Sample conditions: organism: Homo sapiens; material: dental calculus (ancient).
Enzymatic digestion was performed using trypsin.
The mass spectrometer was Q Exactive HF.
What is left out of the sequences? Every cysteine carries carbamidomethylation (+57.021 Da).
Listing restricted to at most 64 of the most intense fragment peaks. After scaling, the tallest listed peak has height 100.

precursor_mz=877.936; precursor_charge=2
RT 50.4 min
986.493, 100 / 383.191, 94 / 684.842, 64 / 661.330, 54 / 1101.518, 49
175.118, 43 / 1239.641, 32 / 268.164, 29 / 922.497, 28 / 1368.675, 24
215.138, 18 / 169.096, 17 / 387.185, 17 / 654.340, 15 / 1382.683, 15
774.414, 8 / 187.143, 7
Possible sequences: {"ITGDPGIDPDIPM[+15.9949]ELR": "90%"}
Intensity explained: 89%; Cleavages seen: 7 of 15; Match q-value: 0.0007; Observed mass: 1753.857 Da
Assigned peaks: y1 175.118; a2 187.143; b2 215.138; int(PGI) 268.164; int(DPGI) 383.191; b4 387.185; b7 654.340; y5 661.330; y12^2 684.842; y6 774.414; y8-CH4SO 922.497; y8 986.493; y9 1101.518; y12 1368.675